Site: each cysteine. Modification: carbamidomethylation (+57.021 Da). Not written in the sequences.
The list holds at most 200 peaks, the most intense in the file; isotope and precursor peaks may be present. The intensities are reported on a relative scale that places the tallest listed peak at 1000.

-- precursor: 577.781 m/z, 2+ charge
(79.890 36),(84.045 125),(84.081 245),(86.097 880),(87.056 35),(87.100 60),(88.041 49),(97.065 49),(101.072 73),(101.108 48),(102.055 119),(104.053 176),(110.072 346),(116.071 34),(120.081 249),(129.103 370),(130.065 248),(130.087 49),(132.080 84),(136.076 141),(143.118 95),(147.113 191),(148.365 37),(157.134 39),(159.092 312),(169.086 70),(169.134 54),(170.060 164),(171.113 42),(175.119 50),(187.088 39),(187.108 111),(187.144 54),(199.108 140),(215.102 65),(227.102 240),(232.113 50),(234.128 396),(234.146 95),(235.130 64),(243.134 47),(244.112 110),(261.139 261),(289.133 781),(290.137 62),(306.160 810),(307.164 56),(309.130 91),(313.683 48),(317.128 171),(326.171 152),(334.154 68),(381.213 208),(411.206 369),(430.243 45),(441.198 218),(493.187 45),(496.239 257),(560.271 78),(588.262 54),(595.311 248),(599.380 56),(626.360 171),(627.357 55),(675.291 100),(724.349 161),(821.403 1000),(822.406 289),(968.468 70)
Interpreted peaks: 147.11: y1 +K, 234.15: y2 +S, 381.21: y3 +F, 496.24: y4 +D, 595.31: y5 +V, 724.35: y6 +E, 821.40: y7 +P, 411.21: y7++, 968.47: y8 +F, 334.15: b2 +WF, 129.10: y1-H2O, 130.09: y1-NH3, 306.16: a2, 326.17: internal PEV, 441.20: internal PEVD, 588.26: internal PEVDF, 84.05: imm E-H2O, 84.08: imm K-NH3, 101.11: imm K, 102.06: imm E, 120.08: imm F, 159.09: imm W, 307.16: a2 iso1, 822.41: y7 iso1
Possible identities:
* WFPEVDFSK, confident
Modified residues: none
Formula: C57H75N11O15
Calculated mass: 1153.5444 Da
Backbone bonds with an ion: 8 of 8
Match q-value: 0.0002
Protein match: Transcriptional regulator, TetR family (ANACAC_03754, B0MJE2)
Organism: Anaerostipes caccae
Precursor neutral mass: 1153.547 Da
Order not shown by the fragments: none

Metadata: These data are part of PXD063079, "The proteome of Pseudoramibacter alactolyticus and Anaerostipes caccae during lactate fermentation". Organisms in this study: Anaerostipes caccae and Pseudoramibacter alactolyticus. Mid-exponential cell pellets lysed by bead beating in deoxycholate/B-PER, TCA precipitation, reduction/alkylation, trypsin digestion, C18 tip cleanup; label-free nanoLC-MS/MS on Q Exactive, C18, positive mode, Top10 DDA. Conditions of this sample: material: cells; time: mid-exponential phase. The proteins had been digested by trypsin. Setup: Q Exactive, HCD.